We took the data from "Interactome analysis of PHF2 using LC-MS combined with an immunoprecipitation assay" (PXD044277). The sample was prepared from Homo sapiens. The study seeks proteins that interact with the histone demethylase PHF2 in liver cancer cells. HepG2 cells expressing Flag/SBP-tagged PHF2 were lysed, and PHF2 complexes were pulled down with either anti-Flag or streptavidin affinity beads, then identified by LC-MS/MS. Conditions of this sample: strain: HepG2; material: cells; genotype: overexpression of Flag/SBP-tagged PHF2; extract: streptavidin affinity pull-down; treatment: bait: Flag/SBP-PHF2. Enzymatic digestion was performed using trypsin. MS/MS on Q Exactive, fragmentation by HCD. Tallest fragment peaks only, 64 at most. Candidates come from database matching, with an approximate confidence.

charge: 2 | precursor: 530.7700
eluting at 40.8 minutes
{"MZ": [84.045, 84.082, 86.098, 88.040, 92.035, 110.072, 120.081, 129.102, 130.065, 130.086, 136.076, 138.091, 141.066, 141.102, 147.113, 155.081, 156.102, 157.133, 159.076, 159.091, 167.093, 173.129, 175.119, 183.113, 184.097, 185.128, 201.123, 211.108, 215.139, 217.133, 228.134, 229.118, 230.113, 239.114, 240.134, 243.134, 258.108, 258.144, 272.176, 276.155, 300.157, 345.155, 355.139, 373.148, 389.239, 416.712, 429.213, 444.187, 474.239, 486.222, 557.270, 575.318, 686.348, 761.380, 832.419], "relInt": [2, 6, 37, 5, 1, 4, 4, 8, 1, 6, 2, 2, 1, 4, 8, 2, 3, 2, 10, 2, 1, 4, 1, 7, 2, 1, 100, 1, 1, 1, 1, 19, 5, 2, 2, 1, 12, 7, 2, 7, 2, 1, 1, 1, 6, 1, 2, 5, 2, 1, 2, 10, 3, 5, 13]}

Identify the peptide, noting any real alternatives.
DLAE[Carbamidomethyl]WLEK
How sure: probable
Alternative assignments: n/a

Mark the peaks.
84.045 E-H2O immonium, 84.082 K-NH3 immonium, 86.098 L/I immonium, 88.040 a1, 129.102 y1-H2O, 130.086 y1-NH3, 147.113 y1, 157.133 int(LA-CO), 159.091 W immonium, 185.128 int(LA), 201.123 a2, 211.108 b2-H2O, 215.139 int(LE-CO), 229.118 b2, 230.113 int(AE[Carbamidomethyl]-CO), 243.134 int(LE), 258.108 int(AE[Carbamidomethyl]), 258.144 y2-H2O, 276.155 y2, 300.157 b3, 345.155 int(E[Carbamidomethyl]W-CO), 355.139 int(E[Carbamidomethyl]W-H2O), 373.148 int(E[Carbamidomethyl]W), 389.239 y3, 416.712 y6++, 429.213 int(WLE), 444.187 int(AE[Carbamidomethyl]W), 486.222 b4, 557.270 int(LAE[Carbamidomethyl]W), 575.318 y4, 761.380 y5, 832.419 y6

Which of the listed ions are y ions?
y1, y2, y3, y4, y5 and y6.

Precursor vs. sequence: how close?
Calc. m/z 530.7691, error +1.7 ppm.

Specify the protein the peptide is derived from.
Acetyl-CoA carboxylase 1 (ACACA, Q13085), residues 2269 to 2276.